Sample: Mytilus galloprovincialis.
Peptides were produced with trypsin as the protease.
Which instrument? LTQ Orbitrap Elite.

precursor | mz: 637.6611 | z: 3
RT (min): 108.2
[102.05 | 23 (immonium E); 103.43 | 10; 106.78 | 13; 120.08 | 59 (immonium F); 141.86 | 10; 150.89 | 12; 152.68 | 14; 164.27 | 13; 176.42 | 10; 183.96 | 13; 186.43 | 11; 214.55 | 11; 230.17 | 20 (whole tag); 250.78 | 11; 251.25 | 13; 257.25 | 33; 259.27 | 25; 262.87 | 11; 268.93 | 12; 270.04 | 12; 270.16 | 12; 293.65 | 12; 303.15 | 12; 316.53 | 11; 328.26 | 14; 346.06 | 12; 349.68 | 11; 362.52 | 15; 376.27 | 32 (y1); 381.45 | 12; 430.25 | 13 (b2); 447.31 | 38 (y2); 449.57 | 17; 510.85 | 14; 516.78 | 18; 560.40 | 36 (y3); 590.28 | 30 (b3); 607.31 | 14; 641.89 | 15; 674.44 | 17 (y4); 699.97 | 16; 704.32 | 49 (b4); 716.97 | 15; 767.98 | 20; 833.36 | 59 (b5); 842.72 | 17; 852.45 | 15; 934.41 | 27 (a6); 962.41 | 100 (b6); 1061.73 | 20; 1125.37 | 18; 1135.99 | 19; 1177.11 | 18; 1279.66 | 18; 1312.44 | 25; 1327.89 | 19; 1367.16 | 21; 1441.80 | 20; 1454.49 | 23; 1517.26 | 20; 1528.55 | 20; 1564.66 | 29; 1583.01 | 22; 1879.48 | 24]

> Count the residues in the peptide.
The peptide has 12 residues.

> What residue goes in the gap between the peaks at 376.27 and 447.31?
Spacing 71.04 -> alanine (A), residue mass 71.04.

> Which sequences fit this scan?
[TMT6plex]-EAC[Carbamidomethyl]NEEFQNLAK[TMT6plex]
P(correct): 0.99